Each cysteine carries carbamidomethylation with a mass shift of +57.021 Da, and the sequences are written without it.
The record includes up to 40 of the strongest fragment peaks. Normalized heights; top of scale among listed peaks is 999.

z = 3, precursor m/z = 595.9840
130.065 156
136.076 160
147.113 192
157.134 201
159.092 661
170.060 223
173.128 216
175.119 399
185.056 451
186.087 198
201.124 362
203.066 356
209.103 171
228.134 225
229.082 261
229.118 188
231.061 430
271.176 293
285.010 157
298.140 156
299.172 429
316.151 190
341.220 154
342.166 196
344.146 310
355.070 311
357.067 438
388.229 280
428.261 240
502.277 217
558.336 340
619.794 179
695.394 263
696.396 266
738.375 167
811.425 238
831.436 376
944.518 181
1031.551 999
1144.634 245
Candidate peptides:
1. DDLAGGLISLSELHAFK | confident
Chemical formula: C80H128N20O26; Mass error: -0.4 ppm; Intensity explained: 39%; Bonds covered: 8 of 16; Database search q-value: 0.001; From protein: Globin domain-containing protein (LOC127357144, A0A8P4KR17); Neutral mass: 1784.930 Da; Peptide ends: one end was not made by the enzyme; Order not shown by the fragments: A4-L7, S11-L13, H14-F16
Assigned peaks: y1 at 147.113, int AGG at 186.087, a2 at 203.066, int GGL at 228.134, b2 at 231.061, int LAGG at 299.172, a3 at 316.151, int GGLI at 341.220, b3 at 344.146, y4 at 502.277, y7 at 831.436, y8 at 944.518, y9 at 1031.551, y10 at 1144.634

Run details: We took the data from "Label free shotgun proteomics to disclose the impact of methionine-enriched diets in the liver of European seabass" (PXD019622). The sample originates from Dicentrarchus labrax. Conditions of this sample: material: liver; time: 85 days of feeding. For digestion, trypsin was used. Recorded on Q Exactive.